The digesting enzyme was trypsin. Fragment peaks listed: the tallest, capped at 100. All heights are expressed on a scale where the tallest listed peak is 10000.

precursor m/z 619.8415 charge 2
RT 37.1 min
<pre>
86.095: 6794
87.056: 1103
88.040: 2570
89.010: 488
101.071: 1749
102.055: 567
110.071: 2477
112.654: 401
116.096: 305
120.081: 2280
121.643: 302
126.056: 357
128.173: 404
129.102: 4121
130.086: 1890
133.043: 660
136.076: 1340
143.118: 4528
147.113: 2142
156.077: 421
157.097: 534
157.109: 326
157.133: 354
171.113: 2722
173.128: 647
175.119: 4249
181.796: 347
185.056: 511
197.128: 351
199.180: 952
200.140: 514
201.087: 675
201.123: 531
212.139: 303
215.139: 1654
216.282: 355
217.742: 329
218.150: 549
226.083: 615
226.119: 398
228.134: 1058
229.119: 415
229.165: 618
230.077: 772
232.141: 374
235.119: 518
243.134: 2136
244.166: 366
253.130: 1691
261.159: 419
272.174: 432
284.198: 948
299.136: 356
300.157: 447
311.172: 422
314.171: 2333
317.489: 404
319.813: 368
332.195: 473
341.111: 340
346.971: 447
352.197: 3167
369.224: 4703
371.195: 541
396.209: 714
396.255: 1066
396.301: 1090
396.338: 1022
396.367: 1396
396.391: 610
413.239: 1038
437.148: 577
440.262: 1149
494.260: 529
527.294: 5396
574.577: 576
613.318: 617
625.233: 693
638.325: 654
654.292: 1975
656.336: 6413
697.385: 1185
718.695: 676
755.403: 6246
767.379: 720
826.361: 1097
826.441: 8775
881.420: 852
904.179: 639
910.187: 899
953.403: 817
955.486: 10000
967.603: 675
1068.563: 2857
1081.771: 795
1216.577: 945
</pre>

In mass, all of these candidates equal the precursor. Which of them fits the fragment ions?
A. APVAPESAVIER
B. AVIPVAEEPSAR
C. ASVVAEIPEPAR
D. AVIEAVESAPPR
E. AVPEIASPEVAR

Select D (AVIEAVESAPPR). Counting the matched b and y ions gives 1 for A, 5 for B, 1 for C, 13 for D and 3 for E.

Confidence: 0.99
Peak identities: y9 at 955.49 | y8 at 826.44 | imm L/I at 86.10 | y6 at 656.34 | y7 at 755.40 | y5 at 527.29 | y3 at 369.22 | a2 at 143.12 | y1 at 175.12 | y3-NH3 at 352.20 | y10 at 1068.56 | b2 at 171.11 | internal IEA at 314.17 | internal IE at 243.13 | internal IE-CO at 215.14 | y4 at 440.26 | b4 at 413.24 | b3 at 284.20 | internal EA at 201.09 | y6-H2O at 638.33 | imm E at 102.06 | internal VE-CO at 201.12 | internal EAV at 300.16 | y2 at 272.17 | internal VE at 229.12 | y1-H2O at 157.11
Another precursor seems to contribute: DNQNLC[Carbamidomethyl]EFAK, 2+, precursor 619.78. Ions: y1 at 147.11 | y2 at 218.15 | b2 at 230.08 | y4 at 494.26 | y5 at 654.29 | y6 at 767.38 | y7 at 881.42